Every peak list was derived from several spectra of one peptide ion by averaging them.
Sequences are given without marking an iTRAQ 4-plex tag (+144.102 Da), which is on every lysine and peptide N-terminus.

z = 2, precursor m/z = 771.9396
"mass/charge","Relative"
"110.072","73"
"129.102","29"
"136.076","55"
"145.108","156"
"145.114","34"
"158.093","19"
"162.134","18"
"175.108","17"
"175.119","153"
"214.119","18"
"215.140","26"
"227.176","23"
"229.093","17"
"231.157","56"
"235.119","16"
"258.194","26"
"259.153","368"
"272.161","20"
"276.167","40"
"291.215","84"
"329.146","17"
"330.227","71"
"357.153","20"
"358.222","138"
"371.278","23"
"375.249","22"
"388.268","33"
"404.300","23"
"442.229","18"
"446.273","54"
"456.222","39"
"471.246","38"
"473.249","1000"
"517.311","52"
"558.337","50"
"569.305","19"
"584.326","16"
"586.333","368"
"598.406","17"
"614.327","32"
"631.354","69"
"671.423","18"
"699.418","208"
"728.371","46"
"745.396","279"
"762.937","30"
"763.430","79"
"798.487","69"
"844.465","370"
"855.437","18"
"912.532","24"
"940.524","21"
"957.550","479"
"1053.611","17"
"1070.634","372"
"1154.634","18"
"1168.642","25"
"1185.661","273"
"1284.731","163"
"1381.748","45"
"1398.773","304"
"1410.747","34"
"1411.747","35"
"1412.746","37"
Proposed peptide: NVDILVNNAGITR
How sure: confident, 99%
Modifications: only the fixed ones | Molecular formula: C63[13C]3H115N20[15N]O21 | Calculated mass: 1541.8647 Da | Cleavages seen: 12 of 12 | Order not fixed by the main ion series: none
Interpreted peaks: 145.108 whole tag, 158.093 y1-NH3, 175.119 y1, 214.119 internal VN, 215.140 internal IT, 227.176 internal IL, 229.093 internal NN, 231.157 a1, 259.153 b1, 272.161 internal GIT, 276.167 y2, 330.227 a2, 357.153 internal NNAG, 358.222 b2, 446.273 y4, 456.222 b3-NH3, 473.249 b3, 517.311 y5, 558.337 a4, 569.305 b4-NH3, 584.326 y11-H2O++, 586.333 b4, 614.327 y6-NH3, 631.354 y6, 671.423 a5, 699.418 b5, 728.371 y7-NH3, 745.396 y7, 762.937 precursor-H2O++, 763.430 precursor-NH3++, 798.487 b6, 844.465 y8, 912.532 b7, 940.524 y9-NH3, 957.550 y9, 1053.611 y10-NH3, 1070.634 y10, 1154.634 b10, 1168.642 y11-NH3, 1185.661 y11, 1284.731 y12

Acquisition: Taxonomy: Plasmodium falciparum. Fragmentation technique: HCD.